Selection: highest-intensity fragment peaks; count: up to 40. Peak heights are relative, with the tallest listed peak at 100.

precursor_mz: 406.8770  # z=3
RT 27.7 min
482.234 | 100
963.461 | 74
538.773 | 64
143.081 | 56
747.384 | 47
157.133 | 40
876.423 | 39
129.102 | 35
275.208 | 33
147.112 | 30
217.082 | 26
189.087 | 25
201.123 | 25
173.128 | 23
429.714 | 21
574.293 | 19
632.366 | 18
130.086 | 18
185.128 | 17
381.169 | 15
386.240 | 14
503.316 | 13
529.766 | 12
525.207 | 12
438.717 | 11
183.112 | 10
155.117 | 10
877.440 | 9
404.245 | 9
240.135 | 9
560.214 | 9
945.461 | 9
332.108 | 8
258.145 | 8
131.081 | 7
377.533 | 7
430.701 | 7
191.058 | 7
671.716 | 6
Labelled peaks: {"482.234": "y8++", "963.461": "y8", "538.773": "y9++", "143.081": "b2", "747.384": "y6", "157.133": "AL-CO internal", "876.423": "y7", "129.102": "y1-H2O", "275.208": "y2", "147.112": "y1", "217.082": "SE internal", "189.087": "SE-CO internal", "201.123": "LS internal", "173.128": "LS-CO internal", "429.714": "y7-H2O++", "574.293": "y10++", "632.366": "y5", "130.086": "y1-NH3", "185.128": "AL internal", "386.240": "y3-H2O", "503.316": "y4", "529.766": "y9-H2O++", "438.717": "y7++", "183.112": "LS-H2O internal", "404.245": "y3", "240.135": "EK-H2O internal", "945.461": "y8-H2O", "332.108": "SED internal", "258.145": "EK internal"}
Matches:
1. AALSEDEVEKK, very high
Modified residues: none
Molecular formula: C51H87N13O21
Error: -3.9 ppm
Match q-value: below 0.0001
Order not fixed by the main ion series: none

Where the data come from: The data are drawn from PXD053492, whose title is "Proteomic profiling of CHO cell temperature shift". The specimen is from Cricetulus griseus. The digest was prepared with trypsin. How were the spectra acquired? On Orbitrap Eclipse, using HCD.